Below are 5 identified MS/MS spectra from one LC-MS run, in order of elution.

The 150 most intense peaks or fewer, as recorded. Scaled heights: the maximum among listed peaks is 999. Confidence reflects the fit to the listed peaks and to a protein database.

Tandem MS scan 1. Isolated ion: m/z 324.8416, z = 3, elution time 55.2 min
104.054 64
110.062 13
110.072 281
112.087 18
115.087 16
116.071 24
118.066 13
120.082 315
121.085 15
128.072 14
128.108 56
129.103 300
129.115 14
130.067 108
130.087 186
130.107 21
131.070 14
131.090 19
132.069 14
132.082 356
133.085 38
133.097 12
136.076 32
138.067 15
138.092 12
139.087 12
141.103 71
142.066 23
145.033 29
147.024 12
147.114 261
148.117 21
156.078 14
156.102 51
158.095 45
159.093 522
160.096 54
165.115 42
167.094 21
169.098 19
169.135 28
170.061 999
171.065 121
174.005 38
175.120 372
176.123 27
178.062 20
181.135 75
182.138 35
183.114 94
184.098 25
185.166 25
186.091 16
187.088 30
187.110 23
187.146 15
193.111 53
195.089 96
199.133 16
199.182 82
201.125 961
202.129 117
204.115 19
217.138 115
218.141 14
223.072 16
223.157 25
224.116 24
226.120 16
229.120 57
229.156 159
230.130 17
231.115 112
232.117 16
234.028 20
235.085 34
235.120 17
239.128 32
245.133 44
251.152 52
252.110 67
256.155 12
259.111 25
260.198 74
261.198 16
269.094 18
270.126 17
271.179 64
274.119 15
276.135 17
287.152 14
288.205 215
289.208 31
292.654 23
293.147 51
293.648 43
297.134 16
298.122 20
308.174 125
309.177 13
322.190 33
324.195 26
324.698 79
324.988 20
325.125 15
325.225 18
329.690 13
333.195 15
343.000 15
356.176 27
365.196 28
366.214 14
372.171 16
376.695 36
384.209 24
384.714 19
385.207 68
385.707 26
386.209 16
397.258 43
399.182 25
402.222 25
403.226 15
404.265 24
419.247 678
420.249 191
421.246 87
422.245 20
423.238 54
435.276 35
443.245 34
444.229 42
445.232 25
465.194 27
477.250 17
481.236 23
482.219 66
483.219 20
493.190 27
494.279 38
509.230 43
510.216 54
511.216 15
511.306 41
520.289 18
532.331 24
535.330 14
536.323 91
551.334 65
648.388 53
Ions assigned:
159.093 → Imm-W
120.082 → Imm-F
129.103 → y1-H2O
110.072 → Imm-H
147.114 → y1
130.087 → y1-NH3
260.198 → y2
385.207 → y6-NH3++
160.096 → Imm-W isotope
397.258 → y3
511.306 → y4
494.279 → y4-NH3
365.196 → int. NHL
385.707 → y6-NH3++ isotope
399.182 → int. FNH
148.117 → y1 isotope
298.122 → b2-NH3
131.090 → y1-NH3 isotope
199.133 → y3++
261.198 → y2 isotope
386.209 → y6-NH3++ 2nd isotope
297.134 → b2-H2O
121.085 → Imm-F isotope
287.152 → a2
329.690 → y5++
256.155 → y4++
Best hit: WQFNHLK
Certainty: 0.98
Mass error: +5.4 ppm
Share of listed intensity explained: 23%
Source protein: leucine--tRNA ligase (A0A8R2M102)
Location: 215-221

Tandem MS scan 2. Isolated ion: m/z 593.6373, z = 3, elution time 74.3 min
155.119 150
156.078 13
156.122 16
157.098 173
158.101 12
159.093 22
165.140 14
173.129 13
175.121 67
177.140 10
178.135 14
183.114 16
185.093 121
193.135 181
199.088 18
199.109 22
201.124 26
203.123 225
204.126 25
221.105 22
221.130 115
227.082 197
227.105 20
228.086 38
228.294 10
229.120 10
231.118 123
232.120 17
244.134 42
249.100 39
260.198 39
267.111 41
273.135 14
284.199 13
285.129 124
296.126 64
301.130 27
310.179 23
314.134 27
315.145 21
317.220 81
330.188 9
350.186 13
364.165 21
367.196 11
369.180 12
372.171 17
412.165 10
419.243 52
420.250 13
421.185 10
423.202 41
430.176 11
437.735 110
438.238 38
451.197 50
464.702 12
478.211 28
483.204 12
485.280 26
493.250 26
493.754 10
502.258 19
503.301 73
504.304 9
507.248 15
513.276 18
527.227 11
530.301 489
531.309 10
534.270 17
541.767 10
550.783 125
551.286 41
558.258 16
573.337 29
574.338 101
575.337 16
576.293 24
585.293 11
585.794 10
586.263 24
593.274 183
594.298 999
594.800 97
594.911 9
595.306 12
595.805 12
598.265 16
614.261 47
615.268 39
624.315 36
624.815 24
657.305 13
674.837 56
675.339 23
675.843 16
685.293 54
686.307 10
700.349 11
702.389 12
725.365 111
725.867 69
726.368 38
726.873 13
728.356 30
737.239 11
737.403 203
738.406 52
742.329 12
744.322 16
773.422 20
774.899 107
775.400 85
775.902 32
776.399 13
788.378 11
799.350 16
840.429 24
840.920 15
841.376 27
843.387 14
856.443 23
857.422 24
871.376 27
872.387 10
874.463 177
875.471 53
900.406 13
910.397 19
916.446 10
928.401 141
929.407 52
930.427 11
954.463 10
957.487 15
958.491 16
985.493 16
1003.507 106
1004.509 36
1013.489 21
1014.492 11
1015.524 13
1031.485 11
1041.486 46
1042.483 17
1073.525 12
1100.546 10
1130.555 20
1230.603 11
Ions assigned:
203.123 → a2
231.118 → b2
725.365 → y13++
774.899 → y14++
775.400 → y14++ isotope
725.867 → y13++ isotope
175.121 → y1
674.837 → y12++
419.243 → y3
726.368 → y13++ 2nd isotope
624.315 → y11++
775.902 → y14++ 2nd isotope
728.356 → b14-H2O++
204.126 → a2 isotope
840.429 → y15++
624.815 → y11++ isotope
675.339 → y12++ isotope
232.120 → b2 isotope
534.270 → y4
675.843 → y12++ 2nd isotope
958.491 → b10-NH3 isotope
957.487 → b10-NH3
843.387 → b9-H2O
1015.524 → y8-NH3
726.873 → y13++ 3rd isotope
420.250 → y3 isotope
776.399 → y14++ 3rd isotope
1230.603 → y11-NH3
788.378 → y6-NH3
330.188 → b3
Best hit: VMVTTGGTNLRDDIMR
Certainty: 0.99
Mass error: +4.8 ppm
Share of listed intensity explained: 18%
Source protein: RNA helicase (A0A8R2LZM7)
Location: 156-171

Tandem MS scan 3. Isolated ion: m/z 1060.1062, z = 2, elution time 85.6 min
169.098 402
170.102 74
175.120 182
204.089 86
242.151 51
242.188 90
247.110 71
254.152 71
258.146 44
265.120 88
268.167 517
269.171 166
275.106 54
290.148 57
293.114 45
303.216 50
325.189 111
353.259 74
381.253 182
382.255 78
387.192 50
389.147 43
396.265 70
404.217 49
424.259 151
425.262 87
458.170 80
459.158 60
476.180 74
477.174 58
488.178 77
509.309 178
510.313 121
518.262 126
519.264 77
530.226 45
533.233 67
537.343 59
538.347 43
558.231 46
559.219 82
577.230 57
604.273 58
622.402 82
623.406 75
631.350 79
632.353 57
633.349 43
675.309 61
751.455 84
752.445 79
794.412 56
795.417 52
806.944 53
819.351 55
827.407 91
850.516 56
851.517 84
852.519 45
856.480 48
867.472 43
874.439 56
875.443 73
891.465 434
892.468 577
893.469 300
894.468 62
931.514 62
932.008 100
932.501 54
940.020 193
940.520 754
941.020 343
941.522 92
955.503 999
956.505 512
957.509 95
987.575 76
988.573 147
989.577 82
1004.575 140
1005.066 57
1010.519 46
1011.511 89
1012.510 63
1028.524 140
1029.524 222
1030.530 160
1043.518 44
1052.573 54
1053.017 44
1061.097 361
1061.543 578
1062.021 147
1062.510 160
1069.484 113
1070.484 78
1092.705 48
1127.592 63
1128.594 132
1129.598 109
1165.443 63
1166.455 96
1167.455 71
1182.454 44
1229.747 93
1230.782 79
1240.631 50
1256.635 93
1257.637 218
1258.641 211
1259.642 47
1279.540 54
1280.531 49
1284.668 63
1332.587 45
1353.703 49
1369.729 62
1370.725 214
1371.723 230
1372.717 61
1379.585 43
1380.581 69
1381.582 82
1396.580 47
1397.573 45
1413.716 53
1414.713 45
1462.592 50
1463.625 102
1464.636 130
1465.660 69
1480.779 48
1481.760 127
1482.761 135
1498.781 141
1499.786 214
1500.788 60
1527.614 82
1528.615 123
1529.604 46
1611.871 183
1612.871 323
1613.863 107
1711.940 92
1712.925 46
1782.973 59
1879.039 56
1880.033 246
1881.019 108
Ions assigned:
891.465 → y7
1028.524 → y8
518.262 → y4
1256.635 → y10
242.188 → b2
1011.511 → y8-NH3
631.350 → y5
519.264 → y4 isotope
1127.592 → y9
1012.510 → y8-NH3 isotope
1369.729 → y11
537.343 → b10-H2O++
632.353 → y5 isotope
874.439 → y7-NH3
794.412 → y6
795.417 → y6 isotope
387.192 → y3-NH3
404.217 → y3
1010.519 → y8-H2O
258.146 → y2-H2O
Best hit: IKPAVLQIEVHPYLNQEK
Certainty: 0.90
Mass error: +6.7 ppm
Share of listed intensity explained: 10%
Another precursor seems to contribute: EYNSVM(ox)TLDEDMAANEDR [z=2] - y1 175.120, y2 290.148, b2 293.114, y4 533.233, y5 604.273, y6 675.309, y12 1379.585

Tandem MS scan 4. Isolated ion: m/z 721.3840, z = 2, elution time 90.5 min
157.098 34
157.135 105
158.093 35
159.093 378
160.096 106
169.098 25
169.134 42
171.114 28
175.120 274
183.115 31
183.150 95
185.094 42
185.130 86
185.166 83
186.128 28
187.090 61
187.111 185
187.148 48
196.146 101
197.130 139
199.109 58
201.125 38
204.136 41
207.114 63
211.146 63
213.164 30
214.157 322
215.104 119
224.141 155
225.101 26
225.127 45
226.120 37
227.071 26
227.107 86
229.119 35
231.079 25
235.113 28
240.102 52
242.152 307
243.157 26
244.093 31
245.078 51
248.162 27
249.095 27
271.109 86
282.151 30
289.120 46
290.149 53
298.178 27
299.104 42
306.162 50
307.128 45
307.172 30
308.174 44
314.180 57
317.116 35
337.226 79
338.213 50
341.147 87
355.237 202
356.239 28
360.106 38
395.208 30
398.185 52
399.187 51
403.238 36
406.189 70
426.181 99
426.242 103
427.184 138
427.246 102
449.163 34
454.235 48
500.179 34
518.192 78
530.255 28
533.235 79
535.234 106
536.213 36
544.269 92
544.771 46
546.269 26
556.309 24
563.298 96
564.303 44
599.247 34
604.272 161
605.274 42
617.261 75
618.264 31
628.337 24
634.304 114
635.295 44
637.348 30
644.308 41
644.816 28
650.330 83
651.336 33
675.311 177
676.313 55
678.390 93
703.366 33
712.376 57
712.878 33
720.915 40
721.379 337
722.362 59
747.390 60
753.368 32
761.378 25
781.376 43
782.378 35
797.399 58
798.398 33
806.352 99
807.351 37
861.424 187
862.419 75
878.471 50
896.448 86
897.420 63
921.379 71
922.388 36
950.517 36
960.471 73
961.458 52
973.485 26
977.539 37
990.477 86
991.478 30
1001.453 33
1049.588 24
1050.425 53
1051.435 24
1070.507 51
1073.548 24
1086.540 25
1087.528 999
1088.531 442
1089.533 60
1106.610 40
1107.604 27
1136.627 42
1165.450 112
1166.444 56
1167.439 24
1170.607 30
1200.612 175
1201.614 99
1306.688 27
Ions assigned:
1087.528 → y9
1088.531 → y9 isotope
721.379 → prec++
214.157 → a2
242.152 → b2
175.120 → y1
355.237 → b3
861.424 → y7
1200.612 → y10
224.141 → b2-H2O
634.304 → y5
535.234 → y4
1201.614 → y10 isotope
183.150 → int. LP-CO
544.269 → y9++
341.147 → int. PEN
990.477 → y8
227.107 → int. PE
337.226 → b3-H2O
406.189 → y3
211.146 → int. LP
1089.533 → y9 2nd isotope
747.390 → y6
199.109 → int. PE-CO
712.376 → prec-H2O++
1070.507 → y9-NH3
338.213 → b3-NH3
454.235 → int. LPEN
544.771 → y9++ isotope
225.127 → b2-NH3
201.125 → int. VE-CO
158.093 → y1-NH3
229.119 → int. VE
712.878 → prec-H2O++ isotope
244.093 → int. EN
991.478 → y8 isotope
356.239 → b3 isotope
243.157 → b2 isotope
Best hit: QLLPENLVEAC(cam)R
Certainty: 0.99
Mass error: +9.7 ppm
Share of listed intensity explained: 45%
Source protein: S-formylglutathione hydrolase (A0A8R2AJN6)
Location: 238-249

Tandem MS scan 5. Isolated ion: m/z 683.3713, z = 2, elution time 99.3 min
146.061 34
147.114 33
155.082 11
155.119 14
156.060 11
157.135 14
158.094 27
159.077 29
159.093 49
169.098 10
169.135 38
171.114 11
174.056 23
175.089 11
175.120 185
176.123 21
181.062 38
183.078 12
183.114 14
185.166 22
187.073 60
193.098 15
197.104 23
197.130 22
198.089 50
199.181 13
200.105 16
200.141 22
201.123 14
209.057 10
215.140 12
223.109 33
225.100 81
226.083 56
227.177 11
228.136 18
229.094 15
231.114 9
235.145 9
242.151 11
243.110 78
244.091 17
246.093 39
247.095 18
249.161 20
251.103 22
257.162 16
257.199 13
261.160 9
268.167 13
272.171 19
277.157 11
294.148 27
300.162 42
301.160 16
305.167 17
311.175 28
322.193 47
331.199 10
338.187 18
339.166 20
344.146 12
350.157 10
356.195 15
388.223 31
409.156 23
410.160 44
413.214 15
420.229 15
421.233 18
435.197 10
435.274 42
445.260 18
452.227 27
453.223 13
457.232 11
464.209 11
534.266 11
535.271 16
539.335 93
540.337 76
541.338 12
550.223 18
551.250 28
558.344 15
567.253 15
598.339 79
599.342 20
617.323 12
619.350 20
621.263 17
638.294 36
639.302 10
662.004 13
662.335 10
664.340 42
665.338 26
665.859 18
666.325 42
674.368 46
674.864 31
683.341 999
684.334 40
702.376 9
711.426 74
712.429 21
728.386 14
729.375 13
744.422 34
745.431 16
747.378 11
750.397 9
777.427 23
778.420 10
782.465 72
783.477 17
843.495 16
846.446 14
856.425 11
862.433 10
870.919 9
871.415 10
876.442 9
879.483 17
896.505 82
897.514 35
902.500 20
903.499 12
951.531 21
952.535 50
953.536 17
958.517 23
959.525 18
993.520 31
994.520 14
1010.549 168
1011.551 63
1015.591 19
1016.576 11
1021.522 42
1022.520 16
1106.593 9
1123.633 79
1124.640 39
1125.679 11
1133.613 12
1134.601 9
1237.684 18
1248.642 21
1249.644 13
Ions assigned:
175.120 → y1
1010.549 → y8
896.505 → y7
225.100 → b2-H2O
598.339 → y4
1123.633 → y9
243.110 → b2
711.426 → y5
782.465 → y6
1011.551 → y8 isotope
226.083 → b2-NH3
322.193 → y2
674.368 → prec-H2O++
435.274 → y3
1124.640 → y9 isotope
638.294 → b6-NH3
897.514 → y7 isotope
993.520 → y8-NH3
674.864 → prec-H2O++ isotope
158.094 → y1-NH3
452.227 → b4-H2O
200.141 → int. NI-CO
176.123 → y1 isotope
712.429 → y5 isotope
249.161 → int. LY-CO
339.166 → b3-NH3
599.342 → y4 isotope
1237.684 → y10
228.136 → int. NI
338.187 → b3-H2O
879.483 → y7-NH3
567.253 → b5-NH3
229.094 → int. NN
356.195 → b3
994.520 → y8-NH3 isotope
277.157 → int. LY
639.302 → b6-NH3 isotope
750.397 → b7-H2O
261.160 → int. IF
Best hit: QNINNALYIFR
Certainty: 0.99
Mass error: +5.8 ppm
Share of listed intensity explained: 34%
Source protein: Glucose-methanol-choline oxidoreductase N-terminal domain-containing protein (A0A8R2R6N7)
Location: 445-455

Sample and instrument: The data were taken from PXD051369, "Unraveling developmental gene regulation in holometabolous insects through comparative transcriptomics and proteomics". The analysed material came from Bombyx mori. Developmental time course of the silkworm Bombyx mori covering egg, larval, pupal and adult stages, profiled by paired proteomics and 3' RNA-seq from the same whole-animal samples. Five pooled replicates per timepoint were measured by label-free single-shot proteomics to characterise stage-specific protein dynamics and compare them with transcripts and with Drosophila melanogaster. Sample conditions: material: whole animal; time: egg, freshly laid (white); stage: egg. Proteolytic enzyme: trypsin. For these measurements the instrument was Orbitrap Exploris 480 and fragmentation was done by HCD.